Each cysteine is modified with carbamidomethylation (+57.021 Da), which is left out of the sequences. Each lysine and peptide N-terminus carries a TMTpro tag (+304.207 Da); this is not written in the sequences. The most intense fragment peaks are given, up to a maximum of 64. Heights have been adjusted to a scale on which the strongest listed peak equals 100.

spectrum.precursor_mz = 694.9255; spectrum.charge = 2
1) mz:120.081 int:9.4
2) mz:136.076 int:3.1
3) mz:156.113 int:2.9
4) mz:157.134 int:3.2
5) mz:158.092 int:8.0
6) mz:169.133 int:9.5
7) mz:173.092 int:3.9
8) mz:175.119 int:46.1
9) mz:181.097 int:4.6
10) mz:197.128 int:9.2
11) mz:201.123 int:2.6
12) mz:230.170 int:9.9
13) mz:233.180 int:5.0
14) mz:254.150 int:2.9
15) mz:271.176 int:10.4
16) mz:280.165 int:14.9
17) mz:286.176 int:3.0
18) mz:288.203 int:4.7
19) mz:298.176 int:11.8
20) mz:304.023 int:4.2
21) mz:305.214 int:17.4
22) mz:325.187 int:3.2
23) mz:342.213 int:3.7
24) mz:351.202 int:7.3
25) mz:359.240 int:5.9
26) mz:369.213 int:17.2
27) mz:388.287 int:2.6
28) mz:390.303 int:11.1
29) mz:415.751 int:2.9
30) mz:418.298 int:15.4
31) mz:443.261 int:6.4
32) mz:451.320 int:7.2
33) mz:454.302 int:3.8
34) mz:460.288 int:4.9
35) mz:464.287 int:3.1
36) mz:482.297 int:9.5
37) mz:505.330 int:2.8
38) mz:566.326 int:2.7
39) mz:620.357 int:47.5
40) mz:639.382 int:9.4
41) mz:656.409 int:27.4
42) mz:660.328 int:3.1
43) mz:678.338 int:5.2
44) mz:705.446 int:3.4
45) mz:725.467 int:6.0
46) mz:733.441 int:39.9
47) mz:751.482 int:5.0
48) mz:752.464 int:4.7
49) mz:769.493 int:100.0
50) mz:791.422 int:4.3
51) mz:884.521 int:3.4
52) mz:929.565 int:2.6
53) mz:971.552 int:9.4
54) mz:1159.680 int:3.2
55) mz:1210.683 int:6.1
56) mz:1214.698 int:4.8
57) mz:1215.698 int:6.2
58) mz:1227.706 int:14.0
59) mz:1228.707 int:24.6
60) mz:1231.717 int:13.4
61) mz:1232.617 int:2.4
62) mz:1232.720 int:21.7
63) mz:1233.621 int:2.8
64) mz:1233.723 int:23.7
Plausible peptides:
#1 ISDIPVTAIR | near certain
Molecular formula: C56[13C]7H110N14[15N]2O18; Error: +0.4 ppm; Intensity explained: 68%; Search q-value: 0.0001; Source protein: Dimethylglycine dehydrogenase, mitochondrial (Dmgdh, Q63342); Observed mass: 1387.836 Da
Fragment ions:
1) mz:120.081 int:9.4 <?>
2) mz:136.076 int:3.1 <?>
3) mz:156.113 int:2.9 <?>
4) mz:157.134 int:3.2 <?>
5) mz:158.092 int:8.0 <y1-NH3>
6) mz:169.133 int:9.5 <int(PV-CO)>
7) mz:173.092 int:3.9 <int(TA)>
8) mz:175.119 int:46.1 <y1>
9) mz:181.097 int:4.6 <?>
10) mz:197.128 int:9.2 <int(PV)>
11) mz:201.123 int:2.6 <int(VT)>
12) mz:230.170 int:9.9 <?>
13) mz:233.180 int:5.0 <?>
14) mz:254.150 int:2.9 <?>
15) mz:271.176 int:10.4 <y2-NH3>
16) mz:280.165 int:14.9 <int(PVT-H2O)>
17) mz:286.176 int:3.0 <int(TAI)>
18) mz:288.203 int:4.7 <y2>
19) mz:298.176 int:11.8 <int(PVT)>
20) mz:304.023 int:4.2 <?>
21) mz:305.214 int:17.4 <whole tag>
22) mz:325.187 int:3.2 <?>
23) mz:342.213 int:3.7 <y3-NH3>
24) mz:351.202 int:7.3 <?>
25) mz:359.240 int:5.9 <y3>
26) mz:369.213 int:17.2 <int(PVTA)>
27) mz:388.287 int:2.6 <?>
28) mz:390.303 int:11.1 <a1>
29) mz:415.751 int:2.9 <?>
30) mz:418.298 int:15.4 <b1>
31) mz:443.261 int:6.4 <y4-NH3>
32) mz:451.320 int:7.2 <?>
33) mz:454.302 int:3.8 <?>
34) mz:460.288 int:4.9 <y4>
35) mz:464.287 int:3.1 <?>
36) mz:482.297 int:9.5 <int(PVTAI)>
37) mz:505.330 int:2.8 <b2>
38) mz:566.326 int:2.7 <?>
39) mz:620.357 int:47.5 <b3>
40) mz:639.382 int:9.4 <y6-NH3>
41) mz:656.409 int:27.4 <y6>
42) mz:660.328 int:3.1 <?>
43) mz:678.338 int:5.2 <?>
44) mz:705.446 int:3.4 <a4>
45) mz:725.467 int:6.0 <?>
46) mz:733.441 int:39.9 <b4>
47) mz:751.482 int:5.0 <y7-H2O>
48) mz:752.464 int:4.7 <y7-NH3>
49) mz:769.493 int:100.0 <y7>
50) mz:791.422 int:4.3 <?>
51) mz:884.521 int:3.4 <y8>
52) mz:929.565 int:2.6 <b6>
53) mz:971.552 int:9.4 <y9>
54) mz:1159.680 int:3.2 <?>
55) mz:1210.683 int:6.1 <?>
56) mz:1214.698 int:4.8 <?>
57) mz:1215.698 int:6.2 <?>
58) mz:1227.706 int:14.0 <?>
59) mz:1228.707 int:24.6 <?>
60) mz:1231.717 int:13.4 <?>
61) mz:1232.617 int:2.4 <?>
62) mz:1232.720 int:21.7 <?>
63) mz:1233.621 int:2.8 <?>
64) mz:1233.723 int:23.7 <?>

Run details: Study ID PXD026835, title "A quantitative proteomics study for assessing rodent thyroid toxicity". Taxonomy: Rattus norvegicus. Proteins were subjected to digestion with trypsin. Instrument: Q Exactive HF; fragmentation: HCD.